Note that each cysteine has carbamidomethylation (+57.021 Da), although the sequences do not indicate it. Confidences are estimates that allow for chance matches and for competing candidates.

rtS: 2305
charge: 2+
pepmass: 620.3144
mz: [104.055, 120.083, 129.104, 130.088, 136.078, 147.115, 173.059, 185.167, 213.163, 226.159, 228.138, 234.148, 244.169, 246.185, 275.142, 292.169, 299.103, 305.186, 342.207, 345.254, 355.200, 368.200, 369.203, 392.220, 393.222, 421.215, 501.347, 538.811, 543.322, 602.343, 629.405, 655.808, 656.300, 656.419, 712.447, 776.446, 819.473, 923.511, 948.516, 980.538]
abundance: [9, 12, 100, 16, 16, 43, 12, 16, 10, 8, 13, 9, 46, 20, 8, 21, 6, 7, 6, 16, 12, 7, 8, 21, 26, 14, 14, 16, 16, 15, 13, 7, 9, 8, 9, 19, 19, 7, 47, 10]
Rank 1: DGSGFM[Oxidation]QGVVVK (99%)
Modifications: oxidation on M6
Chemical formula: C53H86N14O18S
Calculated mass: 1238.5965 Da
Backbone bonds with an ion: 9 of 11
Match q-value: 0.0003
Fragment matches:
ion	m/z
y1-H2O	129.104
y1	147.115
y2	246.185
y7	776.446
y3	345.254
y1-NH3	130.088
y5	501.347
y6	629.405
imm. F	120.083
b2	173.059
y9	980.538
imm. M	104.055
y7-CH4SO	712.447
y8	923.511
b4-H2O	299.103

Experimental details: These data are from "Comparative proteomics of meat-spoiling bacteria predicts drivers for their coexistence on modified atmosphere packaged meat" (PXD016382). The sample: material: bacterial cells; medium: meat simulation medium; time: exponential growth phase. Protein digestion was performed with trypsin. The fragmentation method was HCD, and the measurements were made on Q Exactive HF-X.